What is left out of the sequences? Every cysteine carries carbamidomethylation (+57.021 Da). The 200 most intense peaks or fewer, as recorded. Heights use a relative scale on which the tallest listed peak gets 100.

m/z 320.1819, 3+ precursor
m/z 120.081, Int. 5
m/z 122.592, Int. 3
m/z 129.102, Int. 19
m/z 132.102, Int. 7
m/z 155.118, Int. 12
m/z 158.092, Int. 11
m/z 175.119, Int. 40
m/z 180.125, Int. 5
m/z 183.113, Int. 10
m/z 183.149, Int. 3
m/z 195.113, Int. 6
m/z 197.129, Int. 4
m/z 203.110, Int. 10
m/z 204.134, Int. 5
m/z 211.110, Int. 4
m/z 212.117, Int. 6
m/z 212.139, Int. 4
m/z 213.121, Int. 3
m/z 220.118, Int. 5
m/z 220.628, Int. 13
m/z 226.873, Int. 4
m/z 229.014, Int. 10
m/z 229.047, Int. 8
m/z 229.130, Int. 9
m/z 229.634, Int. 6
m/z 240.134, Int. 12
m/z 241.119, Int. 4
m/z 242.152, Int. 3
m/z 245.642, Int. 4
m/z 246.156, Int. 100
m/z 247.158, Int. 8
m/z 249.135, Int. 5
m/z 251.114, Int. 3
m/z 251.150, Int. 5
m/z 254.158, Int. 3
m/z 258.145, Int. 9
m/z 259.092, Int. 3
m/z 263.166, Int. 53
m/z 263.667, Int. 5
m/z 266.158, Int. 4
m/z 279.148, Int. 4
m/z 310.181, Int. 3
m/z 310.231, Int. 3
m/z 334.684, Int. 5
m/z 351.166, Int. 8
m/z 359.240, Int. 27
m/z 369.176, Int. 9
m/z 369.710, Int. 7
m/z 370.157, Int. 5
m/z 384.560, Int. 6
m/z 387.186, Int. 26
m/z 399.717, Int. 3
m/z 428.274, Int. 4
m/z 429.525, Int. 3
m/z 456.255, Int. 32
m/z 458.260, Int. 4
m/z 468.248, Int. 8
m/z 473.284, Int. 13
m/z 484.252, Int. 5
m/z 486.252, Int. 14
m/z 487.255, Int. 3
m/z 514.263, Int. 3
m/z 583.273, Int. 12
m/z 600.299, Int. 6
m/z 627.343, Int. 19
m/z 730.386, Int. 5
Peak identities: 175.119 y1, 246.156 y2, 359.240 y3, 180.125 y3^2, 473.284 y4, 258.145 b2, 387.186 b3, 486.252 b4, 600.299 b5, 158.092 y1-NH3, 229.130 y2-NH3, 456.255 y4-NH3, 240.134 b2-H2O, 241.119 b2-NH3, 369.176 b3-H2O, 370.157 b3-NH3, 468.248 b4-H2O, 583.273 b5-NH3, 458.260 a4, 259.092 internal EE, 247.158 y2 isotope, 487.255 b4 isotope
Possible peptides:
* KEEVNIAR (99%)
Elemental formula: C40H71N13O14; Calculated mass: 957.5243 Da; Error: -0.5 ppm; Matched intensity: 54%; Bonds covered: 6 of 7; From protein: Neuronal-specific septin-3 (SEPTIN3, Q9UH03); Taxon: Homo sapiens; Measured neutral mass: 957.524 Da; Order not fixed by the main ion series: K1-E2

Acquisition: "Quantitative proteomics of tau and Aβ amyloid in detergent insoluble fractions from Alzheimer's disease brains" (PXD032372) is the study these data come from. Source organism: Homo sapiens. Conditions of this sample: material: frontal cortex; clinical group: Alzheimer's disease. Protease used: Lys-N. Mass spectrometer: Orbitrap Eclipse. Fragmentation method: HCD.